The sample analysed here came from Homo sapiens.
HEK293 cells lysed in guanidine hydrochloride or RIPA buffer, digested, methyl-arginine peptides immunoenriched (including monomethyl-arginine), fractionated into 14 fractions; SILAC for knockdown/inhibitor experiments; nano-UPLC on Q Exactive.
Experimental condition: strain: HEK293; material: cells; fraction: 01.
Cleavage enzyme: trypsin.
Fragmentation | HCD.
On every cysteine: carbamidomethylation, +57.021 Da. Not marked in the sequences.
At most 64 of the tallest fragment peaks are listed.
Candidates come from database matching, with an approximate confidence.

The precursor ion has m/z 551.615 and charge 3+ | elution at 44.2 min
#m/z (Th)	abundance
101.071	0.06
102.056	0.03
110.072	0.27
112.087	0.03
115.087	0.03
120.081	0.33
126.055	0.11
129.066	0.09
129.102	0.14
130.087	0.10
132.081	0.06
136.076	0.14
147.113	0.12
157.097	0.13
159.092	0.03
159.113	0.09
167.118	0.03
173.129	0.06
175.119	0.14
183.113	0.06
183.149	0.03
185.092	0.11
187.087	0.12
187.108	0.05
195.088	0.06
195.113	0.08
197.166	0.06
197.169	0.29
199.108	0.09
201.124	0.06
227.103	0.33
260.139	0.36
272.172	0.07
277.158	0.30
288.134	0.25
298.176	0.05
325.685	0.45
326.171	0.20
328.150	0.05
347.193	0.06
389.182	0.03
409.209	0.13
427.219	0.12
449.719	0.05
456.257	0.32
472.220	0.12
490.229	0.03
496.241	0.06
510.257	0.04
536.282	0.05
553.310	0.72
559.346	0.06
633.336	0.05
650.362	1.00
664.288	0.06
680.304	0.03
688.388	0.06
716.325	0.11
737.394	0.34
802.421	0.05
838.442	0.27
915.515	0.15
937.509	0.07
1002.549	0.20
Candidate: TWTTPEVTSPPPSPR
Match confidence: 99%
Chemical formula: C74H113N19O24
Share of listed intensity explained: 66%
Bond coverage: 11 of 14
Residues whose order the peaks leave open: T1-W2, P5-E6, P12-S13
Peak identities: 175.12 is y1 | 272.17 is y2 | 456.26 is y4 | 553.31 is y5 | 277.16 is y5²⁺ | 650.36 is y6 | 325.69 is y6²⁺ | 737.39 is y7 | 838.44 is y8 | 937.51 is y9 | 288.13 is b2 | 389.18 is b3 | 490.23 is b4 | 716.33 is b6 | 536.28 is y5-NH3 | 633.34 is y6-NH3 | 472.22 is b4-H2O | 260.14 is a2 | 157.10 is int(SP-CO) | 167.12 is int(PP-CO) | 173.13 is int(VT-CO) | 183.11 is int(VT-H2O) | 185.09 is int(SP) | 195.11 is int(PP) | 199.11 is int(TP) | 201.12 is int(VT) | 227.10 is int(PE) | 326.17 is int(PEV) | 328.15 is int(TPE) | 427.22 is int(TPEV) | 102.06 is immonium E | 112.09 is immonium R-NH3 | 159.09 is immonium W